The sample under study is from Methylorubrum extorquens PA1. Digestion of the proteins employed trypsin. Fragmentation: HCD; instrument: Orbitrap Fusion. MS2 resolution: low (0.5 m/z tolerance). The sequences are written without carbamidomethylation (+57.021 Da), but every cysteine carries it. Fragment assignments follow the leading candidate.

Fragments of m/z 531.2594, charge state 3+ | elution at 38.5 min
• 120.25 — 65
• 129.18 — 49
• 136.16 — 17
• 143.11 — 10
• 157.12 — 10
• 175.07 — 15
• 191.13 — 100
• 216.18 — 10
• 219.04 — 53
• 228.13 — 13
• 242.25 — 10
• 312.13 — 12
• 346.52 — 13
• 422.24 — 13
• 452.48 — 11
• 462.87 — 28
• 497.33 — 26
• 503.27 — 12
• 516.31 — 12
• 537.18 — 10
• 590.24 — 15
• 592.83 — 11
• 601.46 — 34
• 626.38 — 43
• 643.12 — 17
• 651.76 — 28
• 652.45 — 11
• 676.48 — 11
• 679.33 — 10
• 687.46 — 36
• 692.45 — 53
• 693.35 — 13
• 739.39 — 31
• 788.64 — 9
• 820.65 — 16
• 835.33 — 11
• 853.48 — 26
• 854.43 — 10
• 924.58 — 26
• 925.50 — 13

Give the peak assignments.
immonium F	120.25
immonium Y	136.16
y1	175.07
a2	191.13
b2	219.04
y2	312.13
y8^2	462.87
y4	497.33
y11^2	601.46
y5	626.38
y12^2	651.76
y13^2	687.46
y6 or b8	739.39
y7 or b9	853.48
y8	924.58
y8 M+1	925.50

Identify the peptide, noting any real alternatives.
* AFATGGYANLENAHR | 99%

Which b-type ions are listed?
b2.